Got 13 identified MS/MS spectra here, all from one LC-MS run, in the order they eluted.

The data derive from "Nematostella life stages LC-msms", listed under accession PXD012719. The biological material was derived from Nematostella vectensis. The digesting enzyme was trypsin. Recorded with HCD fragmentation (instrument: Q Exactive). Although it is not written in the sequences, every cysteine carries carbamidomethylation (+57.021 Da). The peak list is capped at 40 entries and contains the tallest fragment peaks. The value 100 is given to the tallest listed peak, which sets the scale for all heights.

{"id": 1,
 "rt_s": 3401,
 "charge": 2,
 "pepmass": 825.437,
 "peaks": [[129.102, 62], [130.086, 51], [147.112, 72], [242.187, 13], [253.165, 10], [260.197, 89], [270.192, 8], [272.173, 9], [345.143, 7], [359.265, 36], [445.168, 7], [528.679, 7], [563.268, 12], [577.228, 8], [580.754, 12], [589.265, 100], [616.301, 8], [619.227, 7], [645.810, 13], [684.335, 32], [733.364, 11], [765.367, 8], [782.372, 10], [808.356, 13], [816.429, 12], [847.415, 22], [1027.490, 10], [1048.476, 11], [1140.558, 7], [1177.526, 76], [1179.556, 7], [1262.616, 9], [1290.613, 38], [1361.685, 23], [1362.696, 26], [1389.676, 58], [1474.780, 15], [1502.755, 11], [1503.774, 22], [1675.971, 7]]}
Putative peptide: LRGYNENSNEIVLK via the M+1 peak [99%]
From protein: Uncharacterized protein (NEMVEDRAFT_v1g208719, A7S971) | Residues: 335-348 | Stretches of unproven order: L1-R2, G3-E6, S8-N9
Ions assigned: y1-H2O 129.102, y1-NH3 130.086, y1 147.112, y2-H2O 242.187, b2-NH3 253.165, y2 260.197, b2 270.192, y3 359.265, int. NENS 445.168, b10-NH3²⁺ 580.754, b10²⁺ 589.265, b11²⁺ 645.810, b6 733.364, parent-NH3²⁺ 816.429, b7 847.415, b9 1048.476, b10 1177.526, a11 1262.616, b11 1290.613, y12-H2O 1361.685, y12-H2O 13C 1362.696, b12 1389.676, b13 1502.755

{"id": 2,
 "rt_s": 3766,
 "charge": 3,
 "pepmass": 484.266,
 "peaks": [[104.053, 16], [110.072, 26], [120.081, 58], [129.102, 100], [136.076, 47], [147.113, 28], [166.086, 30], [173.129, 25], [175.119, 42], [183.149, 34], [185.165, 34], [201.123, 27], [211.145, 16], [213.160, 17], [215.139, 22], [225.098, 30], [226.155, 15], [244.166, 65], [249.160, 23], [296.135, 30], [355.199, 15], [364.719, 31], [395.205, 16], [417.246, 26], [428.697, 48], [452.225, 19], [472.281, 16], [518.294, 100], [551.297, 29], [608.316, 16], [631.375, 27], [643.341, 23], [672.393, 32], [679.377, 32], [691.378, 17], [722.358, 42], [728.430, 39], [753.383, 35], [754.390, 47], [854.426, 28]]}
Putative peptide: SHAVGVGNPLTLER via the M+1 peak [99%]
From protein: Histidine ammonia-lyase (NEMVEDRAFT_v1g160941, A7RNI1) | Residues: 193-206 | Stretches of unproven order: S1-H2, L12-E13
Ions assigned: imm(H) 110.072, y1 175.119, b2 225.098, b3 296.135, y6²⁺ 364.719, b4 395.205, y3 417.246, b5 452.225, y4 518.294, b6 551.297, b7 608.316, y5 631.375, b8 722.358, y6 728.430

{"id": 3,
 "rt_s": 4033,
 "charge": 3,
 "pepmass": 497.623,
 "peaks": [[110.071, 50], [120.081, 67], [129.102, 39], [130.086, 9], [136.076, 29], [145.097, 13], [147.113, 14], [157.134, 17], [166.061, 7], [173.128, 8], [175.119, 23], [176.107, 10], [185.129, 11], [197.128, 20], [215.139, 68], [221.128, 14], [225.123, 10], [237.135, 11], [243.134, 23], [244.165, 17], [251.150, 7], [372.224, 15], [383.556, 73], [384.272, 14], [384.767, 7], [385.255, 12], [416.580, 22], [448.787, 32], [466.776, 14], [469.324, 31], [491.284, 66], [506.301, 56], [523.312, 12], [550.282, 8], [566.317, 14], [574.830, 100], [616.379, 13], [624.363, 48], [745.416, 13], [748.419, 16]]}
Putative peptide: ELVHDELLRPIR via the M+1 peak [99%]
From protein: FAD dependent oxidoreductase domain-containing protein (NEMVEDRAFT_v1g165808, A7S323) | Residues: 190-201 | Stretches of unproven order: E1-L2, E6-R9, P10-I11
Ions assigned: imm(H) 110.071, y1 175.119, a2 215.139, b2-H2O 225.123, int. VH 237.135, b2 243.134, y9³⁺ 383.556, y3 385.255, y10³⁺ 416.580, y7²⁺ 448.787, parent-H2O³⁺ 491.284, y8²⁺ 506.301, y9-NH3²⁺ 566.317, y9²⁺ 574.830, y10²⁺ 624.363

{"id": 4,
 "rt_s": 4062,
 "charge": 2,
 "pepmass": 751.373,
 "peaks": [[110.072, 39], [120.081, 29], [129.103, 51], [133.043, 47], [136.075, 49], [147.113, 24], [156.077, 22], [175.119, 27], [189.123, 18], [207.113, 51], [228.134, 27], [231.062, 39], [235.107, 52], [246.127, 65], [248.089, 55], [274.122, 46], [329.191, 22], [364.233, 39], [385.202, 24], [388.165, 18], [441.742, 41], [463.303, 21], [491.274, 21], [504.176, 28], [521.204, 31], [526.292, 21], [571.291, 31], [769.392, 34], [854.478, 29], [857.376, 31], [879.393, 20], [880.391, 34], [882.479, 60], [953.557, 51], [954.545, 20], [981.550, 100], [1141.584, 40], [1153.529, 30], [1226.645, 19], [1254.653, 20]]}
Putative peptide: ATRPGSGAALVCLND [85%]
From protein: N-acetylgalactosamine kinase (NEMVEDRAFT_v1g197607, A7RIH5) | Residues: 437-451 | Stretches of unproven order: A1-R3, P4-A9, N14-D15
Ions assigned: imm(C(cam)) 133.043, y2-NH3 231.062, y2 248.089, b3 329.191, b9²⁺ 385.202, int. CLN 388.165, b10²⁺ 441.742, b11²⁺ 491.274, y4-NH3 504.176, y4 521.204, b12²⁺ 571.291, b9 769.392, a10 854.478, b10 882.479, a11 953.557, b11 981.550, b12 1141.584, b13 1254.653

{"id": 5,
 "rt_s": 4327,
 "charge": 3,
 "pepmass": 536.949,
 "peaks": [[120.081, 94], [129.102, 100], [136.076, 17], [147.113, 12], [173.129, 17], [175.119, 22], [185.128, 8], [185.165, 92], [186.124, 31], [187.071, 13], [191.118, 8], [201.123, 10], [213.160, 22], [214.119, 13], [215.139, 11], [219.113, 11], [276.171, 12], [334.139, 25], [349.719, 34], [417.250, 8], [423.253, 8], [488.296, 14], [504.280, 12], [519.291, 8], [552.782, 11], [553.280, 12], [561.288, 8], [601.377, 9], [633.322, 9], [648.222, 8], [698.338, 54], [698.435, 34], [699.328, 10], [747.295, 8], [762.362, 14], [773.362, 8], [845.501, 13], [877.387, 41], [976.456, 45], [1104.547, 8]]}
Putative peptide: LVSGFKVDEESLER via the M+1 peak [99%]
From protein: Alpha-macroglobulin receptor-binding domain-containing protein (NEMVEDRAFT_v1g11150, A7SSB9) | Residues: 478-491 | Stretches of unproven order: L1-V2, S3-F5, L12-E13
Ions assigned: imm(F) 120.081, int. SL-CO 173.129, y1 175.119, a2 185.165, int. SL 201.123, b2 213.160, int. FK 276.171, y3 417.250, b5 504.280, b10²⁺ 552.782, b10²⁺ 13C 553.280, y5 633.322, y12²⁺ 698.338, y6 762.362, y7 877.387, y8 976.456, b10 1104.547

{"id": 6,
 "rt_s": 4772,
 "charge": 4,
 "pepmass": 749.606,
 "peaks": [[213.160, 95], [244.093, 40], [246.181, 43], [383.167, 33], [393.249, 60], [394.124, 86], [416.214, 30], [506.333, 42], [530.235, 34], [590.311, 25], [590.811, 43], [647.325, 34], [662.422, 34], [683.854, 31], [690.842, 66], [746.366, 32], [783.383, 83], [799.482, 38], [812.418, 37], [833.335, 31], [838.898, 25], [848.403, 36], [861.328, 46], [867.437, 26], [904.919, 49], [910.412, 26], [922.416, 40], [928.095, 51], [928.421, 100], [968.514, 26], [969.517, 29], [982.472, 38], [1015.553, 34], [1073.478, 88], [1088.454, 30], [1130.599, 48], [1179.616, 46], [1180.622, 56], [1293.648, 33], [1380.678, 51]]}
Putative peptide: LVSTGHFGGGCINEGQSYDTDHGVIFVK via the M+1 peak [90%]
From protein: protein-ribulosamine 3-kinase (NEMVEDRAFT_v1g166358, A7S4K9) | Residues: 23-50 | Stretches of unproven order: L1-V2, S3-C11, N13-E14, G15-Q16, Y18-D19, T20-D21, G23-V24, V27-K28
Ions assigned: b2 213.160, int. NE 244.093, y2 246.181, int. STGH 383.167, y3 393.249, y4 506.333, y11²⁺ 647.325, y6 662.422, y12²⁺ 690.842, y13-NH3²⁺ 746.366, y14²⁺ 783.383, y7 799.482, y15-H2O²⁺ 838.898, y16²⁺ 904.919, y26³⁺ 928.095, y26³⁺ 13C 928.421, y9 1015.553, b11 1073.478, y11 1293.648, y12 1380.678

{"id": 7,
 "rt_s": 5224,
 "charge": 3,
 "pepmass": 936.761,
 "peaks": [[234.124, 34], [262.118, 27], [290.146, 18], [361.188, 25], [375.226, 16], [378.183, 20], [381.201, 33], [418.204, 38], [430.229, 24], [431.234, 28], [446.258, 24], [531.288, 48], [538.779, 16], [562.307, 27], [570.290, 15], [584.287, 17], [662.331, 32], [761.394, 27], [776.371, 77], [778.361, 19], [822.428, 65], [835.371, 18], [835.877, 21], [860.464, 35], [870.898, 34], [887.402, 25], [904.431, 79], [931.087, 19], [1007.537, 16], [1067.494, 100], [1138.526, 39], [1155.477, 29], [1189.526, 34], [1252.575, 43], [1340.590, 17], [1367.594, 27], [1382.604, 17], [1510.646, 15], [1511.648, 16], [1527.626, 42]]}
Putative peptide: KTEAPPHVFCICDNAYQNMLQDR via the M+1 peak [99%]
Stretches of unproven order: K1-A4, P5-H7, D22-R23
Ions assigned: y2 290.146, b7²⁺ 381.201, y3 418.204, b4 430.229, y4 531.288, b10²⁺ 584.287, y5 662.331, b7 761.394, y6 776.371, b13²⁺ 778.361, b14²⁺ 835.371, b14²⁺ 13C 835.877, b8 860.464, b15²⁺ 870.898, y7-NH3 887.402, y7 904.431, b9 1007.537, y8 1067.494, y9 1138.526, y19²⁺ 1189.526, y10 1252.575, y11 1367.594, y12 1527.626

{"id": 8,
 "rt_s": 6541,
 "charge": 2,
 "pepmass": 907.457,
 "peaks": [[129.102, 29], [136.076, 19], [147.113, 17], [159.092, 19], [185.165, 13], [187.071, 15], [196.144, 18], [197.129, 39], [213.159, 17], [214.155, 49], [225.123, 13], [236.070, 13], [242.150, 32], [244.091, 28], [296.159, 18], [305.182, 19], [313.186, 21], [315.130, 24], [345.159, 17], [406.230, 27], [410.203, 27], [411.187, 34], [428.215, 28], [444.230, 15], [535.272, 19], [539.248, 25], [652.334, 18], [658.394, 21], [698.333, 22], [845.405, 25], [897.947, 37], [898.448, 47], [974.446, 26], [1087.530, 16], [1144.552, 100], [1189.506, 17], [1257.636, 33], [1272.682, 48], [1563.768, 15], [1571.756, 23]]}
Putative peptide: QLADQLGLEFYETSAK via the M+1 peak [99%]
From protein: Ras-related protein Rab-3 (NEMVEDRAFT_v1g191466, A7SMW8) | Residues: 151-166 | Stretches of unproven order: Q1-L2, S14-A15
Ions assigned: y1-H2O 129.102, imm(Y) 136.076, y1 147.113, int. AD 187.071, a2 214.155, b2-NH3 225.123, b2 242.150, int. DQ 244.091, b3-NH3 296.159, y3 305.182, b3 313.186, int. ADQ 315.130, y4 406.230, b4-H2O 410.203, b4-NH3 411.187, b4 428.215, y5 535.272, b5-NH3 539.248, b6-NH3 652.334, y6 698.333, y7 845.405, parent-H2O²⁺ 897.947, parent-NH3²⁺ 898.448, y8 974.446, y9 1087.530, y10 1144.552, y11 1257.636, y14 1571.756

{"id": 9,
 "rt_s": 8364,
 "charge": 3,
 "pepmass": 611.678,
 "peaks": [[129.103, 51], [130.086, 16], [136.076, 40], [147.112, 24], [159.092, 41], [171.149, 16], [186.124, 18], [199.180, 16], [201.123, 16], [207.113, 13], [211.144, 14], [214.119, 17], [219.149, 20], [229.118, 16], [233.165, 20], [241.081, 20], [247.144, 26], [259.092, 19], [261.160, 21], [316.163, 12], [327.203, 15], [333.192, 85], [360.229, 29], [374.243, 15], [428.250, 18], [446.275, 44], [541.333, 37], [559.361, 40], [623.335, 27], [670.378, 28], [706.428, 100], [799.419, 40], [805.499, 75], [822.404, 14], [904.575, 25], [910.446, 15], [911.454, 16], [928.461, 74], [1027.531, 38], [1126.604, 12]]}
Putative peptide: KADLLEEEVVFLIWK via the M+1 peak [99%]
From protein: W2 domain-containing protein (NEMVEDRAFT_v1g241916, A7S047) | Residues: 291-305 | Stretches of unproven order: K1-L4
Ions assigned: y1-H2O 129.103, y1-NH3 130.086, y1 147.112, imm(W) 159.092, int. DL-CO 201.123, int. VF-CO 219.149, int. DL 229.118, int. FL-CO 233.165, int. EE-H2O 241.081, int. VF 247.144, int. EE 259.092, int. FL 261.160, y2-NH3 316.163, y2 333.192, int. VFL 360.229, int. FLI 374.243, b4 428.250, y3 446.275, b5 541.333, y4 559.361, b6 670.378, y5 706.428, b7 799.419, y6 805.499, b8-H2O 910.446, b8-H2O 13C 911.454, b8 928.461, b9 1027.531, b10 1126.604

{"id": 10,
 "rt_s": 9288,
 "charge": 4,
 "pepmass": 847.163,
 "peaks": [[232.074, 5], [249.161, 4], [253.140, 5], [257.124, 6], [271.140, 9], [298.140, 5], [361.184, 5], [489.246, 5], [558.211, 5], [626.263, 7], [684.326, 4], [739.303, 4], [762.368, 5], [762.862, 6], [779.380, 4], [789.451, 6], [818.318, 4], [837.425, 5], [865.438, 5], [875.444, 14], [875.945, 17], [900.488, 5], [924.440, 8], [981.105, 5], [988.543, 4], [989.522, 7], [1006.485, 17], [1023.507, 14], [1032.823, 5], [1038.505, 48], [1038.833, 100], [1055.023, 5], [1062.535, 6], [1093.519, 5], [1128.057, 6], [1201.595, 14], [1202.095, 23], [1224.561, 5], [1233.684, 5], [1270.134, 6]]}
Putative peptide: GNVPAENYHFFMNILLGTLRDEIATCMEK via the M+2 peak [90%]
From protein: 26S proteasome non-ATPase regulatory subunit 8 (NEMVEDRAFT_v1g190193, A7SIL7) | Residues: 167-195 | Stretches of unproven order: G1-V3, P4-Y8, F11-I14, G17-D21, E22-I23, A24-K29
Ions assigned: b3 271.140, int. PAE 298.140, y6 739.303, y13²⁺ 762.368, y15²⁺ 875.444, y15²⁺ 13C 875.945, y26³⁺ 1038.505, y26³⁺ 13C 1038.833, y19²⁺ 1128.057, y20²⁺ 1201.595, b21²⁺ 1202.095, y21²⁺ 1270.134

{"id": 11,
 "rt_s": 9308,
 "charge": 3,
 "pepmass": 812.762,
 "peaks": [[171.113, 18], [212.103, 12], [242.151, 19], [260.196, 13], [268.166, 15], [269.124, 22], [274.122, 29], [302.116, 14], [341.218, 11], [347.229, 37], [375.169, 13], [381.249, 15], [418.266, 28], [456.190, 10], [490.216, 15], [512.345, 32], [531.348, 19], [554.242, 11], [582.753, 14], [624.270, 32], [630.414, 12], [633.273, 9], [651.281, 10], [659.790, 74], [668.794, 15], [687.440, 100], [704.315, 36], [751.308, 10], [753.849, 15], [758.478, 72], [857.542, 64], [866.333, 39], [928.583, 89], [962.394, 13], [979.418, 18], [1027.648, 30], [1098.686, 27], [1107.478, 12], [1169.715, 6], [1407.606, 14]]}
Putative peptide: ICTFNDDIQGTAAVAVAGVLASLK via the M+2 peak [99%]
From protein: Malic enzyme (NEMVEDRAFT_v1g173675, A7SRZ0) | Residues: 263-286 | Stretches of unproven order: I1-C2, F4-D6, G10-T11, L23-K24
Ions assigned: int. AV 171.113, int. IQ 242.151, y2 260.196, b2 274.122, int. AVAV 341.218, y3 347.229, b3 375.169, y4 418.266, y5 531.348, y6 630.414, y7 687.440, b6 751.308, y8 758.478, y9 857.542, b7 866.333, y10 928.583, b8-NH3 962.394, b8 979.418, y11 1027.648, y12 1098.686, b9 1107.478, y13 1169.715, b13 1407.606

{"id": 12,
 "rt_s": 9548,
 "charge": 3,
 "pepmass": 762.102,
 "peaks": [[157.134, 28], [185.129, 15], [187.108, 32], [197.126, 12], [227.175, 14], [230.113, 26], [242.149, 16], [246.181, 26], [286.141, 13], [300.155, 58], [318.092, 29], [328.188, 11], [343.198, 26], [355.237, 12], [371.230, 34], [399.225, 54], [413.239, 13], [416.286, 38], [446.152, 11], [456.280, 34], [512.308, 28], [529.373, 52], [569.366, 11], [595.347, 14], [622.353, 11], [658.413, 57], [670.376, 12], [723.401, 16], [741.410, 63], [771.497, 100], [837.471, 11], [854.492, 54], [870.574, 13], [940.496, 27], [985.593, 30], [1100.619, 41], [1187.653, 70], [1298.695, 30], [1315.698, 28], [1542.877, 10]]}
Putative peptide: IADVLTQLLQSDDVLELGIVK via the M+2 peak [99%]
From protein: Apoptosis inhibitor 5 (NEMVEDRAFT_v1g133978, A7SVC3) | Residues: 100-120 | Stretches of unproven order: I1-A2, T6-Q7, L9-Q10, D13-V14, G18-I19, V20-K21
Ions assigned: a2 157.134, b2 185.129, int. LL 227.175, int. TQ 230.113, int. QL 242.149, y2 246.181, int. ADV 286.141, b3 300.155, int. SDD 318.092, int. DVL 328.188, int. LTQ 343.198, int. QLL 355.237, a4 371.230, b4 399.225, int. LELG 413.239, y4 416.286, int. QSDD 446.152, int. LTQL 456.280, b5 512.308, y5 529.373, b6-H2O 595.347, y6 658.413, b7-H2O 723.401, b7 741.410, y7 771.497, b8-NH3 837.471, b8 854.492, y9 985.593, y10 1100.619, y11 1187.653, y12-NH3 1298.695

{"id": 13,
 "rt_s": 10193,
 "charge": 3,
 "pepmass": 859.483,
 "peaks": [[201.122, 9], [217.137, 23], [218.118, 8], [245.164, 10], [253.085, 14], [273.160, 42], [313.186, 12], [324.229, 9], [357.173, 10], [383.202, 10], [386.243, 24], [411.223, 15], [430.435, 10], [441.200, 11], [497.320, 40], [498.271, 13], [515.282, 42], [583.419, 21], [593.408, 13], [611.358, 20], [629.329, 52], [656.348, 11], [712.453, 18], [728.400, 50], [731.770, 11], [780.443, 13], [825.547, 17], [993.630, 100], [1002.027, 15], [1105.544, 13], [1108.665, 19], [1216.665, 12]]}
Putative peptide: IGMPVLLEEVGESLDPALEPILLK via the M+1 peak [90%]
From protein: AAA+ ATPase domain-containing protein (NEMVEDRAFT_v1g175144, A7SWW2) | Residues: 2871-2894 | Stretches of unproven order: I1-V5, L7-L14, P16-A17, P20-K24
Ions assigned: int. PIL 324.229, int. PALE 411.223, y9²⁺ 497.320, b5 498.271, y5 583.419, b6 611.358, y6 712.453, y7 825.547, y9 993.630, y10 1108.665